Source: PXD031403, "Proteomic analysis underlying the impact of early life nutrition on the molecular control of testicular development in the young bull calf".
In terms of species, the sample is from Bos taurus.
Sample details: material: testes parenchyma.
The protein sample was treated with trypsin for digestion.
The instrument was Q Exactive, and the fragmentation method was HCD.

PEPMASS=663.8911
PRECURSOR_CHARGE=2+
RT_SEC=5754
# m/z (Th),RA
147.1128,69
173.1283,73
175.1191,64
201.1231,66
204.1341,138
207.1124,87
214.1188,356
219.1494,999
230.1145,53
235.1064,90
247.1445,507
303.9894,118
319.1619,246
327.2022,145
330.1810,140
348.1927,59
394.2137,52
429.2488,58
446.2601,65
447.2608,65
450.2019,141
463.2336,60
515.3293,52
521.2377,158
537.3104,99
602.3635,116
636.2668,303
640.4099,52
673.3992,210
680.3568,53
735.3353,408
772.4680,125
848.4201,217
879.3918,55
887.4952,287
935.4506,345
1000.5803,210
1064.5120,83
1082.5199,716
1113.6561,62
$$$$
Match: VNILDVASGAVLR
Confidence in the match: 99%
Modified residues: none; Molecular formula: C58H103N17O18; Mass error: +0.7 ppm; Intensity explained: 23%; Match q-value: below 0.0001; Measured neutral mass: 1325.768 Da; Order not fixed by the main ion series: V1-N2, G9-L12
Annotated peaks: 214.1188 is b_2 | 887.4952 is y_9 | 1000.5803 is y_10 | 673.3992 is y_7 | 327.2022 is b_3 | 772.4680 is y_8 | 602.3635 is y_6 | 175.1191 is y_1 | 1113.6561 is y_11 | 515.3293 is y_5